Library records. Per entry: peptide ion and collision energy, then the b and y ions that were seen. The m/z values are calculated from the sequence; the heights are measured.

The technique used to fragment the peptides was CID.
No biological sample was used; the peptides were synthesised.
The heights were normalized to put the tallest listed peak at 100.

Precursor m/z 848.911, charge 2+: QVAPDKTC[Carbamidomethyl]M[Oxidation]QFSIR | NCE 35
593.789	20 [y9^2],
699.829	100 [y11^2],
735.347	80 [y12^2],
784.882	20 [y13^2],
957.428	10 [y7],
1058.476	30 [y8],
1186.571	20 [y9],
1398.650	30 [y11]

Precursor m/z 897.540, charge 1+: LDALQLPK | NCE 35
300.155	11 [b3],
357.250	13 [y3],
413.239	18 [b4],
485.308	9 [y4],
541.298	42 [b5],
598.392	3 [y5],
654.382	39 [b6],
669.429	100 [y6],
751.435	2 [b7],
784.456	2 [y7]

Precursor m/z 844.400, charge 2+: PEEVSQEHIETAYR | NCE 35
338.182	10 [y2],
356.145	32 [b3],
409.219	17 [y3],
445.230	8 [y7^2],
455.214	23 [b4],
468.707	4 [b8^2],
509.751	4 [y8^2],
510.267	50 [y4],
525.249	4 [b9^2],
542.246	9 [b5],
573.781	5 [y9^2],
589.770	17 [b10^2],
617.297	23 [y10^2],
639.310	69 [y5],
640.294	32 [b11^2],
666.831	15 [y11^2],
670.304	14 [b6],
675.812	4 [b12^2],
731.352	65 [y12^2],
752.394	67 [y6],
757.344	13 [b13^2],
795.873	15 [y13^2],
799.347	26 [b7],
889.453	90 [y7],
936.406	27 [b8],
1018.495	62 [y8],
1049.490	46 [b9],
1146.554	36 [y9],
1178.532	42 [b10],
1233.586	100 [y10],
1279.580	8 [b11],
1332.654	29 [y11],
1350.617	8 [b12],
1461.697	8 [y12],
1513.681	13 [b13]

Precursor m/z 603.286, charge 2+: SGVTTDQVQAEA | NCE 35
219.098	10 [y2],
244.129	13 [b3],
290.135	23 [y3],
345.177	16 [b4],
418.193	52 [y4],
446.225	19 [b5],
517.262	35 [y5],
561.251	23 [b6],
645.320	16 [y6],
689.310	35 [b7],
760.347	26 [y7],
788.378	94 [b8],
861.395	23 [y8],
916.437	100 [b9],
962.443	23 [y9],
987.474	68 [b10],
1116.517	6 [b11]